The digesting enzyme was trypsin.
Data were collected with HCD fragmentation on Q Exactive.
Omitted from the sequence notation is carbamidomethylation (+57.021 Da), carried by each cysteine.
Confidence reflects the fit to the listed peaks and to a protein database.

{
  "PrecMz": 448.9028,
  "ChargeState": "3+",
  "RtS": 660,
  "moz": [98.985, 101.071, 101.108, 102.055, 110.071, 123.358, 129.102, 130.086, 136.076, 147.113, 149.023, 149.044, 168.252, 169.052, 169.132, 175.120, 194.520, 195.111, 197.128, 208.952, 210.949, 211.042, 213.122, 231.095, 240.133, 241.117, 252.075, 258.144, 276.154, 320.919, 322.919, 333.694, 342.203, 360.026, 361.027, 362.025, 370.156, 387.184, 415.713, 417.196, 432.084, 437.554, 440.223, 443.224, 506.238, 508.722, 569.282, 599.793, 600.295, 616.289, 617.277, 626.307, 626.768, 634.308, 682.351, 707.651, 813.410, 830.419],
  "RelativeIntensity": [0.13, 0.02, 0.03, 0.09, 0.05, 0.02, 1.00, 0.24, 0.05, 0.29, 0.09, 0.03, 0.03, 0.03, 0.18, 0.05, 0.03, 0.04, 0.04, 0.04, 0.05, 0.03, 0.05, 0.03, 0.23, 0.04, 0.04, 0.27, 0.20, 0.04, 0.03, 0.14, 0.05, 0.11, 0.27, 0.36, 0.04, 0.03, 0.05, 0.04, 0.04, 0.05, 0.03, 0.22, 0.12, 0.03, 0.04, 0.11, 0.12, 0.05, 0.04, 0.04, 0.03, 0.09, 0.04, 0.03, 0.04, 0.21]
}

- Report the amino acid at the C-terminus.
  Lysine, i.e. K.

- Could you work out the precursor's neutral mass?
  1343.687 Da, calculated as (m/z − 1.00728) × 3.

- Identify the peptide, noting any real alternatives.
  KEEKPVQTEEK, probability 99%

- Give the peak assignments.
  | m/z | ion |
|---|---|
| 129.102 | y1-H2O |
| 147.113 | y1 |
| 258.144 | b2 |
| 130.086 | y1-NH3 |
| 240.133 | b2-H2O |
| 443.224 | precursor-NH3^3+ |
| 830.419 | y7 |
| 276.154 | y2 |
| 169.132 | int. PV-CO |
| 600.295 | y10-NH3^2+ |
| 506.238 | y4 |
| 599.793 | b10^2+ |
| 102.055 | imm. E |
| 634.308 | y5 |
| 415.713 | y7^2+ |
| 616.289 | y5-H2O |
| 197.128 | int. PV |
| 241.117 | b2-NH3 |
| 370.156 | b3-NH3 |
| 617.277 | y5-NH3 |
| 813.410 | y7-NH3 |
| 387.184 | b3 |
| 231.095 | int. TE |
| 101.108 | a1 |
| 101.071 | imm. Q |

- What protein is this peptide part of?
  Eukaryotic peptide chain release factor GTP-binding subunit (SUP35, P05453), residues 195 to 205.

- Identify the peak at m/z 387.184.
  m/z 387.184, ion b3, the first 3 residues (KEE), charge 1+.